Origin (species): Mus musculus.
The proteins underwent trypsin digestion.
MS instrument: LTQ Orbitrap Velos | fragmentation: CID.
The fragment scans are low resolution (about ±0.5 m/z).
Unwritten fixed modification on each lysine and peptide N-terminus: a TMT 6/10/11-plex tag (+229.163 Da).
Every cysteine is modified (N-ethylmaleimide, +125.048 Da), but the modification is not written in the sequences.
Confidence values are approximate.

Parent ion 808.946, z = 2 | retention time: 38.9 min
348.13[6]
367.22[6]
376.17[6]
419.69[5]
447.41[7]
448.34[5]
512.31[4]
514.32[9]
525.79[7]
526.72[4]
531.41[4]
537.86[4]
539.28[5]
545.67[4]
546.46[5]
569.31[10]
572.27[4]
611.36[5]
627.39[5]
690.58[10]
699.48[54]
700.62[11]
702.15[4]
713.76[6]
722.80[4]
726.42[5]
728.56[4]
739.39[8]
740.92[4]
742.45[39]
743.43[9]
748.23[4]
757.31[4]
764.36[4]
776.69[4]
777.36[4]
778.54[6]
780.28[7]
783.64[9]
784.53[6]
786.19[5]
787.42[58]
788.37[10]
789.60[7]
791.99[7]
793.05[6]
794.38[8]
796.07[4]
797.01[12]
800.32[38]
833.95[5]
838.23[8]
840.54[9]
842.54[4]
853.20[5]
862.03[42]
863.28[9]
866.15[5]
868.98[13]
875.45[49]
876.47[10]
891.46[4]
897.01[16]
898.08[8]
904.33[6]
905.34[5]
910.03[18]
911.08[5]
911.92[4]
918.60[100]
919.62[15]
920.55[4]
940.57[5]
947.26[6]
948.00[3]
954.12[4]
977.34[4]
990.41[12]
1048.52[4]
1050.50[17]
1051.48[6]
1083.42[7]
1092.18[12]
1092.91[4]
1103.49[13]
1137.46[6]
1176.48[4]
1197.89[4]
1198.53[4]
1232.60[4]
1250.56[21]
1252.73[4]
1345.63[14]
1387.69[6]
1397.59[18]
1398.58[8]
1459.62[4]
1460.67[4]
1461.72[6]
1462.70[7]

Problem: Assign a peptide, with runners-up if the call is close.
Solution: HFLDFQGSAIPR
Confidence: near certain, 99%

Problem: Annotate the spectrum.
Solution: 514.32 b2+; 627.39 b3+; 742.45 b4+; 743.43 b4+ M+1; 800.32 precursor-H2O++; 875.45 y8+; 876.47 y8+ M+1; 990.41 y9+; 1103.49 y10+; 1250.56 y11+; 1345.63 b10+